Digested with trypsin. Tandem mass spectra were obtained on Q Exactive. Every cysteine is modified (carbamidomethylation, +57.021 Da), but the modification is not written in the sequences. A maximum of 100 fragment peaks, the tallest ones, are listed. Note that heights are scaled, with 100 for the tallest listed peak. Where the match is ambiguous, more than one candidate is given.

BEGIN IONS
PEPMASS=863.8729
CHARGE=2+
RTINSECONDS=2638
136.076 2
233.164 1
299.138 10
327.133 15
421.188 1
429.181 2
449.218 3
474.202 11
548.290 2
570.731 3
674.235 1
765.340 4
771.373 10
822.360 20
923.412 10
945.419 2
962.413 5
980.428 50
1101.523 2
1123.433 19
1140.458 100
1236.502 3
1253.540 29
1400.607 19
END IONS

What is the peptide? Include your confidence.
* YYFICGTGGCVNGMK (0.99)

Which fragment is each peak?
ion	m/z
y4	449.22
y5	548.29
y7	765.34
y8	822.36
y9	923.41
y10	980.43
y11	1140.46
y11 2+	570.73
y12	1253.54
y13	1400.61
b2	327.13
b3	474.20
b8	962.41
y11-NH3	1123.43
y12-NH3	1236.50
a2	299.14
int FIC	421.19
imm Y	136.08

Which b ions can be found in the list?
b2, b3 and b8.

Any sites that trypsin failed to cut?
Missed cleavages: none.